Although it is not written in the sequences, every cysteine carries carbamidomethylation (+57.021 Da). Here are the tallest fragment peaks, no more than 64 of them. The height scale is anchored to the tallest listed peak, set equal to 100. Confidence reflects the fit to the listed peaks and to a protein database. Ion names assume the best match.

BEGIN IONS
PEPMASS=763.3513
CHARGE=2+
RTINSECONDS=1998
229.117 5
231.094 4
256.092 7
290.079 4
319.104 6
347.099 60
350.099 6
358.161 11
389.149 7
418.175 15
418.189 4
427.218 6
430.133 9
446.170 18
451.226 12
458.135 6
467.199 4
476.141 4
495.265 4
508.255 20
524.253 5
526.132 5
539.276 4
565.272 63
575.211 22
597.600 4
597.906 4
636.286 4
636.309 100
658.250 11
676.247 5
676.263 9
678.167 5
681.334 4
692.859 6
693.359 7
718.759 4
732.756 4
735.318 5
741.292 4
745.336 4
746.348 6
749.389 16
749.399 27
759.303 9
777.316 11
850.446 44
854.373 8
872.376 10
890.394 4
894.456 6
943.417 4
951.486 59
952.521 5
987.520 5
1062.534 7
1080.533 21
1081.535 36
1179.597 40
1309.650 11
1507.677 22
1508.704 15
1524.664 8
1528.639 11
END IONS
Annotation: y3 +FER 451.226; y4 +G 508.255; y5 +G 565.272; y6 +A 636.309; y7 +I 749.399; y8 +T 850.446; y9 +T 951.486; y10 +E 1080.533; y11 +V 1179.597; b3 +GCE 347.099; b4 +V 446.170; b5 +E 575.211; b6 +T 676.263; b7 +T 777.316; b8 +I 890.394; y10-H2O 1062.534; b6-H2O 658.250; b7-H2O 759.303; b8-H2O 872.376; b9-H2O 943.417; a3 319.104; a4 418.175; internal EV 229.117; internal CE 290.079; internal EVE 358.161; internal CEV 389.149
Candidates:
- GCEVETTIAGGFER (confidence 99%)
Calculated mass: 1524.6879 Da | Share of listed intensity explained: 68% | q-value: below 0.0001 | Source protein: beta-glucosidase (CCNA_01162, A0A0H3C5R6) | Protein's organism: Caulobacter vibrioides | Order taken from the database: G1-E3, F12-R14

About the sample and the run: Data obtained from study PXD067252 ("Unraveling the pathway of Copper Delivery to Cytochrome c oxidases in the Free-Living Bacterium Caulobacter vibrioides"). The sample was prepared from Caulobacter vibrioides NA1000. The sample: strain: NA1000; material: whole cells. The proteins were cleaved with trypsin. Acquired on timsTOF Pro.